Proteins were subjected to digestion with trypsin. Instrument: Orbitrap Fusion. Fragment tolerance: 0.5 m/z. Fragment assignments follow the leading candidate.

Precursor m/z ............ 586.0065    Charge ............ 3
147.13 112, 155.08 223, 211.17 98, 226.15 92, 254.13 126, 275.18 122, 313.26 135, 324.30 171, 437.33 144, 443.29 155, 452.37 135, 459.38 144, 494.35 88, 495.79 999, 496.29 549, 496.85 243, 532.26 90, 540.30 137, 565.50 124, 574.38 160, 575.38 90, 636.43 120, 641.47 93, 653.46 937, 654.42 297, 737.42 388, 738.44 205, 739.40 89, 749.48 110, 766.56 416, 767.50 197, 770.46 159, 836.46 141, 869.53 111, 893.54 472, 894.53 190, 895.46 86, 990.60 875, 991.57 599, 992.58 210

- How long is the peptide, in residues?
  The peptide has 17 residues.

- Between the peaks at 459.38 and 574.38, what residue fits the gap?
  The step is 115.00; aspartate (D) has residue mass 115.03 and matches it.

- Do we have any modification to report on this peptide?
  The answer is no.

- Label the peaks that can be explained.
  147.13 (y1 +K) | 275.18 (y3 +GA) | 459.38 (y5 +AI) | 574.38 (y6 +D) | 737.42 (y7 +Y) | 836.46 (y8 +V) | 893.54 (y9 +G) | 990.60 (y10 +P) | 495.79 (y10²⁺) | 540.30 (b5) | 653.46 (b6 +I) | 766.56 (b7 +I) | 313.26 (b3-NH3) | 636.43 (b6-NH3) | 749.48 (b7-NH3) | 654.42 (b6 isotope) | 738.44 (y7 isotope) | 767.50 (b7 isotope) | 894.53 (y9 isotope) | 991.57 (y10 isotope)

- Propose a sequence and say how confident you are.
  SNKPLIIPGVYDAIGAK (confident)

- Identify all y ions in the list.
  y1, y3, y5, y6, y7, y8, y9 and y10.

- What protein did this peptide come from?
  Methylisocitrate lyase (Nmar_0256, A9A324), residues 10 to 26.

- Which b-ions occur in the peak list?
  b5, b6 and b7.

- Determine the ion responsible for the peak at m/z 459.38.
  The peak at m/z 459.38 is the ion y5, which here means the last 5 residues (AIGAK), charge 1+.